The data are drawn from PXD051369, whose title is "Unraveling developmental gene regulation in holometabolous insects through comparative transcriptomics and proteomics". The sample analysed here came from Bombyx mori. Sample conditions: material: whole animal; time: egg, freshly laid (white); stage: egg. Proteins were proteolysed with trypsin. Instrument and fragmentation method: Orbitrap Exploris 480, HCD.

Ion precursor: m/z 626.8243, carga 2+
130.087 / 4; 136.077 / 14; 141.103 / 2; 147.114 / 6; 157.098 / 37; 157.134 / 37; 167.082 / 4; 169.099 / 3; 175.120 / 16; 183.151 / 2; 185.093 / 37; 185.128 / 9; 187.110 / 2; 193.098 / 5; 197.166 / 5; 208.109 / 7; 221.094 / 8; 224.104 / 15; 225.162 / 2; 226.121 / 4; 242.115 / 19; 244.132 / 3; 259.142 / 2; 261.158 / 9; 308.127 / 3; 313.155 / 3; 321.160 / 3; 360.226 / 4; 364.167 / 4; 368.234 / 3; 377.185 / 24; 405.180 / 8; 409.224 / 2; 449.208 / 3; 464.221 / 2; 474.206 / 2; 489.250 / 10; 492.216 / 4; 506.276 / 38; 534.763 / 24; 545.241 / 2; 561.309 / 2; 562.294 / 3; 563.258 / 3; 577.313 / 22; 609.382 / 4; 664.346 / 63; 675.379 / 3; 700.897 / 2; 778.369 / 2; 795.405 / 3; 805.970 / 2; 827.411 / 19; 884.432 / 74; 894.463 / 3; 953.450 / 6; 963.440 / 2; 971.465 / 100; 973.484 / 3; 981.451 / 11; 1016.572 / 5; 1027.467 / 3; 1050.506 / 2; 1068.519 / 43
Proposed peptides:
1. ALPSGYSAPAYR (99%)
Molecular formula: C57H85N15O17 | Cleavages seen: 9 of 11 | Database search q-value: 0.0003 | Precursor neutral mass: 1251.634 Da
Peaks accounted for: 175.120 = y1, 409.224 = y3, 506.276 = y4, 577.313 = y5, 664.346 = y6, 827.411 = y7, 884.432 = y8, 971.465 = y9, 1068.519 = y10, 534.763 = y10++, 185.128 = b2, 321.160 = y2-NH3, 489.250 = y4-NH3, 953.450 = y9-H2O, 1050.506 = y10-H2O, 157.134 = a2, 141.103 = int. AP-CO, 157.098 = int. PS-CO, 167.082 = int. PS-H2O, 169.099 = int. AP, 185.093 = int. PS, 193.098 = int. GY-CO, 221.094 = int. GY, 224.104 = int. PSG-H2O, 242.115 = int. PSG, 308.127 = int. SGY, 405.180 = int. PSGY, 492.216 = int. PSGYS, 136.077 = imm Y